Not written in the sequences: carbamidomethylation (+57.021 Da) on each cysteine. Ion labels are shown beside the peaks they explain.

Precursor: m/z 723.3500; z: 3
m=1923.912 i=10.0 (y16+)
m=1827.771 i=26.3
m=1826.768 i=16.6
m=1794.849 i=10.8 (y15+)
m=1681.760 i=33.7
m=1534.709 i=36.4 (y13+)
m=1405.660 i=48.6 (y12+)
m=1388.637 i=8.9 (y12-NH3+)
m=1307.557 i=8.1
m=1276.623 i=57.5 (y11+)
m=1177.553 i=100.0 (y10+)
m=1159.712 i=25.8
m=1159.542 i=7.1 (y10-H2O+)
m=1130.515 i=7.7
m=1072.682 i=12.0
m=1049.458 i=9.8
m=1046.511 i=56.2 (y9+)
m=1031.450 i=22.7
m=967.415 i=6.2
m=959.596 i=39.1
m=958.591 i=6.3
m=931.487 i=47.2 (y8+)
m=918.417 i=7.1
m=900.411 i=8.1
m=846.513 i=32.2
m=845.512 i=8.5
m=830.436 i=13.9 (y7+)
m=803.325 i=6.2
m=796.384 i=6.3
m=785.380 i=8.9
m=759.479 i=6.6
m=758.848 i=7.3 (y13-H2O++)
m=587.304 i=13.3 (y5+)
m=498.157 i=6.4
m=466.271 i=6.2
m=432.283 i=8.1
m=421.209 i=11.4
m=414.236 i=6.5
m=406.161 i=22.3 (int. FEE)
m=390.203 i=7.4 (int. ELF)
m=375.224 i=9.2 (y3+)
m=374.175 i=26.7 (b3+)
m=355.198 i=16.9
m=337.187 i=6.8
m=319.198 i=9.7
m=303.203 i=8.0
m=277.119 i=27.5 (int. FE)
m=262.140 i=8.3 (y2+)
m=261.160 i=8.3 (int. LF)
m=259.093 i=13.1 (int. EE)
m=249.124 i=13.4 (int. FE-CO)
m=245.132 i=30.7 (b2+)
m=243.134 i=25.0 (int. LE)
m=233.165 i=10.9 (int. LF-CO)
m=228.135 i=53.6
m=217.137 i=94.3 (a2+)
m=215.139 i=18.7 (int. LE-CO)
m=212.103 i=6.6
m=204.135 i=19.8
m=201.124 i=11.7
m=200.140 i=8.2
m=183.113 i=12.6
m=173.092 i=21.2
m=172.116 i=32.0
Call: MLELFEEVMDTSRPDLDK
Confidence: near certain
Monoisotopic mass: 2167.0177 Da
Error: +4.8 ppm
Backbone bonds with an ion: 12 of 17
Protein match: DUF1858 domain-containing protein (FUT82_08660, A0A0B7GPE6)
Position in protein: 75-92
Neutral mass: 2167.028 Da
Order not shown by the fragments: M1-L2, L4-F5, S12-R13, P14-D15, D17-K18
Looks chimeric with: TAISILSNVLLTAK [z=2] - b2+ 173.09, y3+ 319.20, y4+ 432.28, y8+ 845.51, y9+ 958.59

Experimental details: Conditions of this sample: organism: Treponema phagedenis; material: cell pellet. The digest was prepared with trypsin. The instrument in this experiment was Q Exactive.